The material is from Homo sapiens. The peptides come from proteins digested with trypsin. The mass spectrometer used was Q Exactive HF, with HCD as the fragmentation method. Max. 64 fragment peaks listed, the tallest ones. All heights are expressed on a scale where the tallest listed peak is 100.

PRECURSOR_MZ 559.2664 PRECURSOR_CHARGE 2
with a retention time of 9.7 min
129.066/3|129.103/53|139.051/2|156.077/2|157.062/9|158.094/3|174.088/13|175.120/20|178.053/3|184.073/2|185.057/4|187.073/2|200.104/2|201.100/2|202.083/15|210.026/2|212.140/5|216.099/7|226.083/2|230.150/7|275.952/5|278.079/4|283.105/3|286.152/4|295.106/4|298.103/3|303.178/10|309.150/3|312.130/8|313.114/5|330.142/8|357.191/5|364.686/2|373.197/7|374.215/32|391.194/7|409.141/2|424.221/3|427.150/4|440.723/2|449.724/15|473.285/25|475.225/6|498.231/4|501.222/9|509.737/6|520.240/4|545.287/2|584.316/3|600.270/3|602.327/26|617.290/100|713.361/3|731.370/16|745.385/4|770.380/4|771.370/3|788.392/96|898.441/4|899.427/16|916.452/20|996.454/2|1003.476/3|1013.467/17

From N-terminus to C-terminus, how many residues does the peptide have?
Residues: 10.

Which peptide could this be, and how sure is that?
NSQGEEVAQR
How sure: 99%

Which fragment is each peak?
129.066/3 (n/a)|129.103/53 (n/a)|139.051/2 (n/a)|156.077/2 (n/a)|157.062/9 (n/a)|158.094/3 (y1-NH3)|174.088/13 (a2)|175.120/20 (y1)|178.053/3 (n/a)|184.073/2 (b2-H2O)|185.057/4 (b2-NH3)|187.073/2 (internal GE)|200.104/2 (internal AQ)|201.100/2 (n/a)|202.083/15 (b2)|210.026/2 (n/a)|212.140/5 (n/a)|216.099/7 (internal SQ)|226.083/2 (n/a)|230.150/7 (n/a)|275.952/5 (n/a)|278.079/4 (n/a)|283.105/3 (n/a)|286.152/4 (y2-NH3)|295.106/4 (n/a)|298.103/3 (n/a)|303.178/10 (y2)|309.150/3 (n/a)|312.130/8 (b3-H2O)|313.114/5 (b3-NH3)|330.142/8 (b3)|357.191/5 (y3-NH3)|364.686/2 (n/a)|373.197/7 (n/a)|374.215/32 (y3)|391.194/7 (n/a)|409.141/2 (n/a)|424.221/3 (n/a)|427.150/4 (n/a)|440.723/2 (n/a)|449.724/15 (y8-H2O++)|473.285/25 (y4)|475.225/6 (n/a)|498.231/4 (n/a)|501.222/9 (n/a)|509.737/6 (n/a)|520.240/4 (n/a)|545.287/2 (n/a)|584.316/3 (y5-H2O)|600.270/3 (n/a)|602.327/26 (y5)|617.290/100 (n/a)|713.361/3 (y6-H2O)|731.370/16 (y6)|745.385/4 (n/a)|770.380/4 (y7-H2O)|771.370/3 (y7-NH3)|788.392/96 (y7)|898.441/4 (y8-H2O)|899.427/16 (y8-NH3)|916.452/20 (y8)|996.454/2 (n/a)|1003.476/3 (y9)|1013.467/17 (n/a)

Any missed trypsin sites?
Missed cleavages: none.